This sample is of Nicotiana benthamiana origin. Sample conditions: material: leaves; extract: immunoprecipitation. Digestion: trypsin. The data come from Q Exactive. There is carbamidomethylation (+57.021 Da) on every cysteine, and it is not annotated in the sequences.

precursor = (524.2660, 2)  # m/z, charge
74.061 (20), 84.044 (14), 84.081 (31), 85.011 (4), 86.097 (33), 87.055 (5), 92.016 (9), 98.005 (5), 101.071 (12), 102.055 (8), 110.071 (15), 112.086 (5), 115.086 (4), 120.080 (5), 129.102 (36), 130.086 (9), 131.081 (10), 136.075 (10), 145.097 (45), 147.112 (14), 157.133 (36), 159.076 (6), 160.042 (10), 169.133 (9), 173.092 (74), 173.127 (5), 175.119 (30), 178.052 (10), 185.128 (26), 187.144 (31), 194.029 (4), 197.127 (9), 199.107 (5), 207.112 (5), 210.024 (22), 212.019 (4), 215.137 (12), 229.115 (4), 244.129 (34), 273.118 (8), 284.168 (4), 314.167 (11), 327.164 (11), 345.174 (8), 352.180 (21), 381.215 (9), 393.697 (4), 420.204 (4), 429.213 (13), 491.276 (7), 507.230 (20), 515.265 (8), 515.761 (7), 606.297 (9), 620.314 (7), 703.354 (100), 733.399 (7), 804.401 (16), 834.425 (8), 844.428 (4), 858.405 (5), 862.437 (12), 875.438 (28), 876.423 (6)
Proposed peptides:
1) TAATPVSGGMR | 99%
Modifications: none
Elemental formula: C42H74N14O15S
Monoisotopic mass: 1046.5179 Da
Precursor mass error: -0.4 ppm
Measured neutral mass: 1046.517 Da
Explained peaks: 175.119 y1+, 420.204 y4+, 507.230 y5+, 606.297 y6+, 703.354 y7+, 352.180 y7++, 804.401 y8+, 875.438 y9+, 173.092 b2+, 244.129 b3+, 345.174 b4+, 393.697 y8-H2O++, 858.405 y9-NH3+, 429.213 y9-H2O++, 327.164 b4-H2O+, 74.061 a1+, 145.097 a2+, 169.133 internal PV-CO, 197.127 internal PV, 199.107 internal TP, 112.086 imm. R-NH3